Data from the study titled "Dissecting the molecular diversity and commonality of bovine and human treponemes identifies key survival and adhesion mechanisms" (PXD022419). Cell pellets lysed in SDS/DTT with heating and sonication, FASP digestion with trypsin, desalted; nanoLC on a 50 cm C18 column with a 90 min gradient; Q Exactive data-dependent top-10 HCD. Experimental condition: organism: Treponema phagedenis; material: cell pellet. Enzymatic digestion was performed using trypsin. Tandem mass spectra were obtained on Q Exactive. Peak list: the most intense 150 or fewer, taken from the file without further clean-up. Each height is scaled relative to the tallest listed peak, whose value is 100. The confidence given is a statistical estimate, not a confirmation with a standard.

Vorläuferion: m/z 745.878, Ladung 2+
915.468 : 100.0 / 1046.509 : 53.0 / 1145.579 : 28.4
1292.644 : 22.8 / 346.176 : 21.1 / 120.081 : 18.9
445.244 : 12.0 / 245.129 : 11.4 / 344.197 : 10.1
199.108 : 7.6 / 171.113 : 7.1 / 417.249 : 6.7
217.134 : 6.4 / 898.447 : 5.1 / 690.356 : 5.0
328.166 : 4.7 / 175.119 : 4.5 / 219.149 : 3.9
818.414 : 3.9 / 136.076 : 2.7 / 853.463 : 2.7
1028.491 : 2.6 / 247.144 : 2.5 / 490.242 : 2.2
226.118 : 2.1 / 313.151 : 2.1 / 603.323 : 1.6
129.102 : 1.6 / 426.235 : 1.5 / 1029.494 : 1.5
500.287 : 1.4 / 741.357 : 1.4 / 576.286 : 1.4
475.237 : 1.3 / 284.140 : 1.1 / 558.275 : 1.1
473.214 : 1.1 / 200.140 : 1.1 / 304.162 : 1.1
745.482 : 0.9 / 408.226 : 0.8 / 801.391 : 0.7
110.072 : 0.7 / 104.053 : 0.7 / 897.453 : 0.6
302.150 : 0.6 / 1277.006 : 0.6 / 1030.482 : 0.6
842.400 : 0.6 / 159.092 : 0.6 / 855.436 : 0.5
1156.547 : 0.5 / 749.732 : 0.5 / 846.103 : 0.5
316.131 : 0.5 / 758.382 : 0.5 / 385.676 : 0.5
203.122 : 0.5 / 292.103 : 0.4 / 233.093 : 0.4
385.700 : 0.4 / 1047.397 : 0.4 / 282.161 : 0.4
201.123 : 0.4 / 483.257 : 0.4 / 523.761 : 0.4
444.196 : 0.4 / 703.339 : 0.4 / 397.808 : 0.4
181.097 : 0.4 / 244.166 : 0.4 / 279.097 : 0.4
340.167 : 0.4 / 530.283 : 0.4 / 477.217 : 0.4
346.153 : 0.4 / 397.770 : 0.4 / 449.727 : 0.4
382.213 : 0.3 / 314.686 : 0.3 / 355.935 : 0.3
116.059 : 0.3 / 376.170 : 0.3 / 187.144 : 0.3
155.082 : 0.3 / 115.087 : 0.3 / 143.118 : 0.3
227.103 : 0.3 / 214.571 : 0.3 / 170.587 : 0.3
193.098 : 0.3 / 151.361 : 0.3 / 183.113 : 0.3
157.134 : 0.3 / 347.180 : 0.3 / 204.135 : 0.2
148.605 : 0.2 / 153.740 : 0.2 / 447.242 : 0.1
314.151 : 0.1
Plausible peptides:
#1 TPFVMPQSLWER | 0.99
Modified residues: none
Formula: C69H103N17O18S
Calculated monoisotopic mass: 1489.7388 Da
Matched intensity: 92%
Backbone bonds with an ion: 10 of 11
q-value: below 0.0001
Protein: Threonine--tRNA ligase (thrS, A0A0B7GZ01)
Position in protein: 235-246
Neutral mass: 1489.741 Da
Interpreted peaks:
  915.468 y7
  1046.509 y8
  1145.579 y9
  1292.644 y10
  346.176 b3
  120.081 immonium F
  445.244 b4
  245.129 int(PF)
  344.197 int(PFV)
  199.108 b2
  171.113 a2
  417.249 a4
  217.134 int(PF-CO)
  898.447 y7-NH3
  690.356 y5
  328.166 b3-H2O
  175.119 y1
  219.149 int(FV-CO)
  818.414 y6
  1028.491 y8-H2O
  247.144 int(FV)
  490.242 y3
  226.118 int(PQ)
  313.151 int(PQS)
  603.323 y4
  426.235 int(PQSL)
  1029.494 y8-H2O isotope
  741.357 int(PQSLWE)
  576.286 b5
  475.237 int(PFVM)
  558.275 b5-H2O
  473.214 y3-NH3
  304.162 y2
  801.391 b7
  104.053 immonium M
  897.453 y7-H2O
  159.092 immonium W
  316.131 int(WE)
  201.123 int(SL)
  523.761 y8^2+
  181.097 b2-H2O
  449.727 y7-NH3^2+
  183.113 int(SL-H2O)
  347.180 b3 isotope
  314.151 int(PQS) isotope